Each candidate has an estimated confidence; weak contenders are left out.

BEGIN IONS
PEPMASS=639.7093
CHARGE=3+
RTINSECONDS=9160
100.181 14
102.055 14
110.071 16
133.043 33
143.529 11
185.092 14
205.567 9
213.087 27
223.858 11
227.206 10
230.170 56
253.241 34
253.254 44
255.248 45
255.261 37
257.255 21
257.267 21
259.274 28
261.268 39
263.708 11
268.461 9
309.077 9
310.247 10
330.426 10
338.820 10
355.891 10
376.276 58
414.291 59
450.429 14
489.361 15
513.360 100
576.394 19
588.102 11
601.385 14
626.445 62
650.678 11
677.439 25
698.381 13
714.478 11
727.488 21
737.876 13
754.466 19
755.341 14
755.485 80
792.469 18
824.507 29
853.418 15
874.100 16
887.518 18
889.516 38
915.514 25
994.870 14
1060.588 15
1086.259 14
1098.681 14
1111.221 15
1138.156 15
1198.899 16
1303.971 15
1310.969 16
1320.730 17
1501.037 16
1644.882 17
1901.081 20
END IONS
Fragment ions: y1+ 376.276, y2+ 489.361, y3+ 576.394, y4+ 677.439, y5+ 792.469, y6+ 889.516, b2+ 414.291, b3+ 513.360, b4+ 626.445, b5+ 755.485, b6+ 915.514, a5+ 727.488, a6+ 887.518, imm(E) 102.055, imm(C(cam)) 133.043, tag ion 230.170
Hits: {"[TMT6plex]-LAVIEC[Carbamidomethyl]IPDTSLK[TMT6plex]": "very high"}
PTMs: a TMT 6/10/11-plex tag on the N-terminus, carbamidomethylation on C6 and a TMT 6/10/11-plex tag on K13 | Formula: C80[13C]8H151N17[15N]2O25S | Calculated mass: 1916.1058 Da | Explained intensity: 44% | Bond coverage: 11 of 12 | Source protein: Thioredoxin domain-containing protein (MGAL_10B036337, A0A8B6BLQ8) | Protein positions: 176-188 | Protein's organism: Mytilus galloprovincialis | Precursor neutral mass: 1916.106 Da | Stretches of unproven order: L1-A2

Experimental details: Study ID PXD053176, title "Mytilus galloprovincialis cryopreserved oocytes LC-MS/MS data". Origin (species): Mytilus galloprovincialis. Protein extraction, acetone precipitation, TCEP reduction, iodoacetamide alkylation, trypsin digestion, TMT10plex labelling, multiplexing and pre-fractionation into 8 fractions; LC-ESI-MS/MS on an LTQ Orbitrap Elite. Sample details: material: oocytes; multiplexed conditions: seawater control, DMSO 1.5 M, ethylene glycol 1.5 M, each cryoprotectant with flash freezing or monitored slow freezing; fraction: 6. Digested with trypsin. The measurements were made on LTQ Orbitrap Elite.